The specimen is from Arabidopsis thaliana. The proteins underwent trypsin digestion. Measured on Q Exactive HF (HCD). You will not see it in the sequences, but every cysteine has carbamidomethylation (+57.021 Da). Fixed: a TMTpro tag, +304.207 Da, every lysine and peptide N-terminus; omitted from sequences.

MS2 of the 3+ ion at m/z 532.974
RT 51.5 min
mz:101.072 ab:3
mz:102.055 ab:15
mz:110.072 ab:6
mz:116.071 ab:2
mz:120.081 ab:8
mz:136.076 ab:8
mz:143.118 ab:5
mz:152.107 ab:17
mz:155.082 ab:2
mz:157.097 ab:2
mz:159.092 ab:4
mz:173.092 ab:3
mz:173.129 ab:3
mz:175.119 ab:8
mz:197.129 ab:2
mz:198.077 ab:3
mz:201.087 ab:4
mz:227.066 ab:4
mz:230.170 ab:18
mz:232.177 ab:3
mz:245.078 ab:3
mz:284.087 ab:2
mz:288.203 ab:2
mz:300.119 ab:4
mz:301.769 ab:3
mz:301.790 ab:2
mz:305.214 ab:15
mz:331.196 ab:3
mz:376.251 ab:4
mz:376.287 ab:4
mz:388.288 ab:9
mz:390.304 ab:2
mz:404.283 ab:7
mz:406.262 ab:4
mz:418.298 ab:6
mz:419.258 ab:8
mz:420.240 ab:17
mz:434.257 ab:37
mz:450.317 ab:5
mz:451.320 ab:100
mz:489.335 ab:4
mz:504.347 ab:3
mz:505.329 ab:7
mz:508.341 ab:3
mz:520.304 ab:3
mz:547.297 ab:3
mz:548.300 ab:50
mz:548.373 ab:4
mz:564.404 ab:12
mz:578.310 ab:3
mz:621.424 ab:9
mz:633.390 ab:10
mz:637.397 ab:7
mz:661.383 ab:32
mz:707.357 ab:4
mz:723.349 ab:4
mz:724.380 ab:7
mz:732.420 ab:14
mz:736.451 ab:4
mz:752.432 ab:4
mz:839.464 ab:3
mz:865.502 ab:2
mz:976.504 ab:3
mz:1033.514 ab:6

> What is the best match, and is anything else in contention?
- ENLAEN[Deamidated]GIK [almost certain, 99%]

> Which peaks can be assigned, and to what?
- y1, 451.320
- b2, 548.300
- b1, 434.257
- b3, 661.383
- intact tag, 305.214
- immonium E, 102.055
- b4, 732.420
- y2, 564.404
- a3, 633.390
- y3, 621.424
- b7, 1033.514
- internal AE, 201.087
- y4, 736.451
- a1, 406.262
- internal EN[Deamidated]-18, 227.066
- a2, 520.304
- internal EN[Deamidated], 245.078
- internal AE-28, 173.092
- y5, 865.502

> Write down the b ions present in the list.
b1, b2, b3, b4 and b7.